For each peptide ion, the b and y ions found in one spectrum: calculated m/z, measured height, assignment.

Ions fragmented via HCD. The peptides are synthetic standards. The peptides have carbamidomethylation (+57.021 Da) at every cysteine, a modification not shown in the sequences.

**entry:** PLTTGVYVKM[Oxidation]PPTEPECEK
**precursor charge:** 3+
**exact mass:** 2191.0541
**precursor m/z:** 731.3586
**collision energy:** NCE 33
147.113(10) [y1]
211.144(41) [b2]
312.192(19) [b3]
413.239(3) [b4]
436.186(14) [y3]
470.261(5) [b5]
495.216(10) [y8(2+)]
543.742(59) [y9(2+)]
569.329(12) [b6]
617.260(2) [y10(2+)]
662.281(46) [y5]
681.307(6) [y11(2+)]
730.842(17) [y12(2+)]
732.393(13) [b7]
791.324(7) [y6]
812.373(6) [y13(2+)]
831.461(9) [b8]
890.418(6) [y15(2+)]
892.372(9) [y7]
940.942(8) [y16(2+)]
989.424(26) [y8]
991.466(16) [y17(2+)]
1048.008(4) [y18(2+)]
1086.477(100) [y9]
1106.591(3) [b10]
1233.513(9) [y10]
1361.608(5) [y11]
1460.676(2) [y12]
END

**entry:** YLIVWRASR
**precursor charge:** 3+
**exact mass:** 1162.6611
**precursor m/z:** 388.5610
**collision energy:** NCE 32
175.119(41) [y1]
277.155(3) [b2]
333.188(8) [y3]
338.188(11) [y5(2+)]
387.722(30) [y6(2+)]
444.264(100) [y7(2+)]
500.806(49) [y8(2+)]
675.369(3) [y5]
774.437(2) [y6]
END

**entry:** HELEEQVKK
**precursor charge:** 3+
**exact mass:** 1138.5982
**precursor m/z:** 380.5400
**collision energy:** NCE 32
147.113(100) [y1]
267.109(100) [b2]
275.208(32) [y2]
374.276(15) [y3]
380.193(75) [b3]
509.235(46) [b4]
638.278(21) [b5]
END

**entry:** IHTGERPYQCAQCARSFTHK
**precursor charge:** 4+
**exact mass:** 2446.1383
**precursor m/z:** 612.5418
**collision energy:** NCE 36
147.113(44) [y1]
207.111(2) [y5(3+)]
251.150(100) [b2]
284.172(15) [y2]
352.198(7) [b3]
603.296(8) [y10(2+)]
619.320(6) [y5]
699.323(9) [y17(3+)]
721.336(13) [b12(2+)]
733.006(39) [y18(3+)]
846.458(6) [y7]
877.398(10) [y14(2+)]
955.449(5) [y15(2+)]
1006.489(8) [y8]
1031.970(8) [b17(2+)]
1082.494(6) [b18(2+)]
END

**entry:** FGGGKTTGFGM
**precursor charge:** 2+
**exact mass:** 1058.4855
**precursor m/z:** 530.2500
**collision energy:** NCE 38
150.058(100) [y1]
205.097(48) [b2]
207.080(80) [y2]
262.119(8) [b3]
319.140(5) [b4]
353.680(1) [b8(2+)]
354.148(5) [y3]
411.170(2) [y4]
447.235(13) [b5]
548.283(7) [b6]
613.265(3) [y6]
649.330(12) [b7]
706.352(26) [b8]
741.360(4) [y7]
798.381(3) [y8]
853.420(4) [b9]
855.403(11) [y9]
910.442(3) [b10]
912.424(21) [y10]
END

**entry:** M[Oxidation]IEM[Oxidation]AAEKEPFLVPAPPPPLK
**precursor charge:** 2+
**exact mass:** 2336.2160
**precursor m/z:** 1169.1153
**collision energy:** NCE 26
261.127(4) [b2]
357.250(6) [y3]
390.169(5) [b3]
454.302(20) [y4]
537.205(4) [b4]
551.355(25) [y5]
608.242(4) [b5]
648.408(100) [y6]
679.279(4) [b6]
808.322(14) [b7]
816.498(52) [y8]
915.566(11) [y9]
1065.459(20) [b9]
1272.771(41) [y12]
1401.814(15) [y13]
1521.733(6) [b13]
1529.909(5) [y14]
1689.823(11) [b15]
END